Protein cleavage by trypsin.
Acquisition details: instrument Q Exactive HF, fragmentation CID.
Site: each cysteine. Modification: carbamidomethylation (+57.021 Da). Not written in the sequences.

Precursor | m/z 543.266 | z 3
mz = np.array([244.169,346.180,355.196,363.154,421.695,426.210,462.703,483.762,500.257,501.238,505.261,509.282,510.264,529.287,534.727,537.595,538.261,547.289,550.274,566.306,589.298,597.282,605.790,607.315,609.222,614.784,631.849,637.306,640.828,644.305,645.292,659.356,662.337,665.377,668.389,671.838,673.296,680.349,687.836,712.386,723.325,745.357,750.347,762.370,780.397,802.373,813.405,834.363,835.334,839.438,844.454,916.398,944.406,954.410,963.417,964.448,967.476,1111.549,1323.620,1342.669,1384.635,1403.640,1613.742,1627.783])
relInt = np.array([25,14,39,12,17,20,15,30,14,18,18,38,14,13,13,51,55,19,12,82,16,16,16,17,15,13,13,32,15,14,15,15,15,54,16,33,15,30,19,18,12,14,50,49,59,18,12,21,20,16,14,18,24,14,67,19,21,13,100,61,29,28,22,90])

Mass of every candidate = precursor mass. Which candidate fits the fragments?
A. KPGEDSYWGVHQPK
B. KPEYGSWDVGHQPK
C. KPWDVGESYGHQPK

Option B. Number of matched b and y ions: 6 for A, 10 for B and 5 for C.

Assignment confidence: confident, 99%
What each peak is: y2 244.17, y4 509.28, y5 566.31, y6 665.38, y7 780.40, y11²⁺ 637.31, y13²⁺ 750.35, b3 355.20, b8 963.42, b12 1384.64, b4-H2O 500.26, b4-NH3 501.24, b6-H2O 644.31, b6-NH3 645.29, p-NH3³⁺ 537.60, p 1627.78